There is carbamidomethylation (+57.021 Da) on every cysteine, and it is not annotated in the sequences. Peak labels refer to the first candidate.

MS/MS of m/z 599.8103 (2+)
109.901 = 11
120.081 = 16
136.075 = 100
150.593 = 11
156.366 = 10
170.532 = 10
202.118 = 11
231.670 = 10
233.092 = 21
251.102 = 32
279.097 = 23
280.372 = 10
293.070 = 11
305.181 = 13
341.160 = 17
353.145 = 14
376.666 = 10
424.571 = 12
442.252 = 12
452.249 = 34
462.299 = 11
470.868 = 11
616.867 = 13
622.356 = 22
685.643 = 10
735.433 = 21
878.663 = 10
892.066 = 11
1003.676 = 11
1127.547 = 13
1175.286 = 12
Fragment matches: 120.081 imm. F, 136.075 imm. Y, 251.102 a2, 279.097 b2, 305.181 y3, 452.249 y4, 622.356 y6, 735.433 y7
Best candidate: YDGQIAVFGTK
Certainty: very strong, 99%
Next best: none close
Formula: C55H83N13O17 | Monoisotopic mass: 1197.6030 Da | Intensity explained: 49% | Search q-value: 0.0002 | Protein: E1 ubiquitin-activating enzyme (uba1, A0A671UQN0) | Protein positions: 485-495 | Organism: Sparus aurata | Measured neutral mass: 1197.606 Da | Order not shown by the fragments: Y1-D2, G3-Q4, A6-V7, G9-K11

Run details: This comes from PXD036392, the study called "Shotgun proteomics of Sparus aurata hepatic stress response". The sample under study is from Sparus aurata. The peptides come from proteins digested with trypsin. The instrument in this experiment was Q Exactive.